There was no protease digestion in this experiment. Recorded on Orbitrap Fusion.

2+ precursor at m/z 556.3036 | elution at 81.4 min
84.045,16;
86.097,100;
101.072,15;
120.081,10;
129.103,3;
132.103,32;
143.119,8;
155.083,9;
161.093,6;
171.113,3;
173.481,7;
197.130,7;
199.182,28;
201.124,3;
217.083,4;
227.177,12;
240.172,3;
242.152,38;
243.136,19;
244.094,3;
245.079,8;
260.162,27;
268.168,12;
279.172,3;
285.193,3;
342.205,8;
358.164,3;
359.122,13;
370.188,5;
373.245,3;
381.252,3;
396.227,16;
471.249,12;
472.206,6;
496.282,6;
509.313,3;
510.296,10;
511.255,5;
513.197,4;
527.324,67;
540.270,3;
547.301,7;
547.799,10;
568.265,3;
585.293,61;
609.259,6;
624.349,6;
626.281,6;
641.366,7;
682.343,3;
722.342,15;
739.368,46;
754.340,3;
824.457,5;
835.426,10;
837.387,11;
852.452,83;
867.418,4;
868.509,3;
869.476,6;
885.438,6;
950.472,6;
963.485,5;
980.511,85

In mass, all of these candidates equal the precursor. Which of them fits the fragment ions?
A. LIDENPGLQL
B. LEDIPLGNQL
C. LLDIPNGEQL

Result: A, LIDENPGLQL.

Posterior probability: 99%
Annotation:
86.097	imm. L/I
980.511	b(9)
852.452	b(8)
527.324	y(5)
585.293	b(5)
739.368	b(7)
242.152	y(2)-H2O
132.103	y(1)
199.182	a(2)
260.162	y(2)
243.136	y(2)-NH3
84.045	imm. E-H2O
396.227	int. PGLQ
722.342	b(7)-NH3
101.072	imm. Q
359.122	int. DEN
227.177	b(2)
471.249	b(4)
268.168	int. PGL
510.296	y(5)-NH3
835.426	b(8)-NH3
547.799	prec-NH3++
155.083	int. PG
342.205	b(3)
143.119	int. GL-CO
245.079	int. DE
641.366	y(6)
547.301	prec-H2O++
885.438	y(8)
472.206	int. IDEN
963.485	b(9)-NH3
824.457	a(8)
217.083	int. DE-CO
682.343	b(6)
568.265	b(5)-NH3
373.245	y(3)
244.094	int. EN
358.164	int. IDE
171.113	int. GL